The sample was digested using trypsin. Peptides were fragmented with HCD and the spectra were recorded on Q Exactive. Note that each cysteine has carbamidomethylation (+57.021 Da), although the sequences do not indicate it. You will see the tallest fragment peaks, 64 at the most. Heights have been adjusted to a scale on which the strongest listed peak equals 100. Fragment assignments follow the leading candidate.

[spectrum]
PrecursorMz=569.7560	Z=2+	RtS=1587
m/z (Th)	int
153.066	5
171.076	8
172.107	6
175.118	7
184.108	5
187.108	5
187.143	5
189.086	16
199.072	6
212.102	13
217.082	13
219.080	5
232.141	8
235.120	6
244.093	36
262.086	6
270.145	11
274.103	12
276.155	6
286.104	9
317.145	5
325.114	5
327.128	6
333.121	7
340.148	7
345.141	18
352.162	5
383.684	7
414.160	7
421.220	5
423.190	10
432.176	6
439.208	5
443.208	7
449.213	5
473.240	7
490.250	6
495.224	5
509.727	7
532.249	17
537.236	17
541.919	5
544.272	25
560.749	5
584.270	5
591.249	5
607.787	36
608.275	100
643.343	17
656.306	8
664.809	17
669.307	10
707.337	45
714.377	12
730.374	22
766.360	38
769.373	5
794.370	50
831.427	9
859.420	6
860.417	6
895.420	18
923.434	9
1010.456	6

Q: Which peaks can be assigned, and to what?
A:
y2 276.155
y3 423.190
y4 537.236
y5 608.275
y6 707.337
y7 794.370
y8 895.420
y9 1010.456
b3 244.093
b4 345.141
b5 432.176
y5-CH4SO 544.272
y5-NH3 591.249
y6-CH4SO 643.343
y7-CH4SO 730.374
y8-CH4SO 831.427
y8-H2O++ 439.208
b4-H2O 327.128
b5-H2O 414.160
b7-H2O 584.270
a4 317.145
precursor-H2O++ 560.749
int. TS-H2O 171.076
int. SV 187.108
int. TS 189.086
int. DT-H2O 199.072
int. DT 217.082
int. NM[Oxidation] 262.086
int. GDT 274.103
int. ANM[Oxidation] 333.121

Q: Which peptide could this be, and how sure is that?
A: AGDTSVANM[Oxidation]EK
Confidence in the match: high, 99%

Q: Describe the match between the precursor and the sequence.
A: Theoretical m/z = 569.7559, thus error = +0.2 ppm.

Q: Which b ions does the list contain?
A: b3, b4 and b5.